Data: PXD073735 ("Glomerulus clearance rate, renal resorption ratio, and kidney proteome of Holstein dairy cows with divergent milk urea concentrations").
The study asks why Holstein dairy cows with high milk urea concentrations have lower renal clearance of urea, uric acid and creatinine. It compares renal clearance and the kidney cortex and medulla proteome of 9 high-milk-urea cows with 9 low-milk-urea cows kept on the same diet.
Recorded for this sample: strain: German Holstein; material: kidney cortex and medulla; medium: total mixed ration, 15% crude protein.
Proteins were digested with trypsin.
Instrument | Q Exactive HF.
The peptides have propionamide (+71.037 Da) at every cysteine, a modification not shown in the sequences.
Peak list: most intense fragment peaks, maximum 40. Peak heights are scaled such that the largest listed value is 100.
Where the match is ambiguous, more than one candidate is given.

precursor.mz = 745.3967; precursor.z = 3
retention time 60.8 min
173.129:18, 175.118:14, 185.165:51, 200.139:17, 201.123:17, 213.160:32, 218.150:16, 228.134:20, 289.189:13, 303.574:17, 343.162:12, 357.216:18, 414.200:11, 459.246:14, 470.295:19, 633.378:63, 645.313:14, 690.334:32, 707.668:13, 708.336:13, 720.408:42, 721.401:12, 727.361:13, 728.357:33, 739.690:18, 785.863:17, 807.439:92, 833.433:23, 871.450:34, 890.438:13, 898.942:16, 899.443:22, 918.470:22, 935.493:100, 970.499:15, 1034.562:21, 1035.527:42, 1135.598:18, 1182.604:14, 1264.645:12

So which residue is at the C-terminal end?
R = arginine.

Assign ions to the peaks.
173.13 int IS-CO; 175.12 y1; 185.17 a2; 200.14 int QV-CO; 201.12 int IS; 213.16 b2; 228.13 int QV; 357.22 b4; 414.20 int EGQV; 459.25 y8-H2O++; 470.30 b5; 633.38 y5; 720.41 y6; 807.44 y7; 871.45 b9; 918.47 y8-NH3; 935.49 y8; 1034.56 y9; 1135.60 y10; 1182.60 b12-H2O; 1264.65 y11

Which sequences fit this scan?
IVSGISEGQVETVQSSPITFR (confidence 0.99)

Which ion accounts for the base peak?
m/z: 935.493 | Ion: y8 | Description: the last 8 residues (QSSPITFR), charge 1+

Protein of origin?
Ig-like domain-containing protein (G5E5T5), residues 213 to 233; the same sequence is also encoded elsewhere (other genes: 3).